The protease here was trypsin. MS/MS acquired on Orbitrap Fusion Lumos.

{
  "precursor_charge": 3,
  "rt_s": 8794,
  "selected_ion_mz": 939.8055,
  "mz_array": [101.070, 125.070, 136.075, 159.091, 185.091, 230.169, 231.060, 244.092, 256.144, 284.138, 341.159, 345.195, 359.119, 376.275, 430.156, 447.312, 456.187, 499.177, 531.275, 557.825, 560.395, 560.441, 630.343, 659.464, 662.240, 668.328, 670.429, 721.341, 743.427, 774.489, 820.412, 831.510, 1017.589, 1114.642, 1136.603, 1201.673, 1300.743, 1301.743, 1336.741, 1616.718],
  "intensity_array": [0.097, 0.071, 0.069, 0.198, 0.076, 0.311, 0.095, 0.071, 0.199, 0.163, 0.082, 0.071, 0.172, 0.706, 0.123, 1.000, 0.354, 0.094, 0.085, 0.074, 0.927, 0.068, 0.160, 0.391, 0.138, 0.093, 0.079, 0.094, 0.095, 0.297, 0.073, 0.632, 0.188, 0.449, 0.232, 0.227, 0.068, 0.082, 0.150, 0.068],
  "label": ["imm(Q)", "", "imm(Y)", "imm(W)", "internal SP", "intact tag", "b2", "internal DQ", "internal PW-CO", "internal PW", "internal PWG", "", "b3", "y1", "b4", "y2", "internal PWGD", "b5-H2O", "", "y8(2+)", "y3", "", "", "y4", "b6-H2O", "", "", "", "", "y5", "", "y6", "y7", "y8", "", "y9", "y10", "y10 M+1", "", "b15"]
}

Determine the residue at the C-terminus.
The residue is lysine (K).

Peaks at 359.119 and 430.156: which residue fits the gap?
gap=71.037; residue=alanine (A); residue mass=71.037

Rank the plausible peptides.
DDQASYVAWGHSTVVSPWGDVLAK[+229.1629] (99%)

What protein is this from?
Omega-amidase NIT2 (NIT2, A0ABI7X7W6), residues 218 to 241.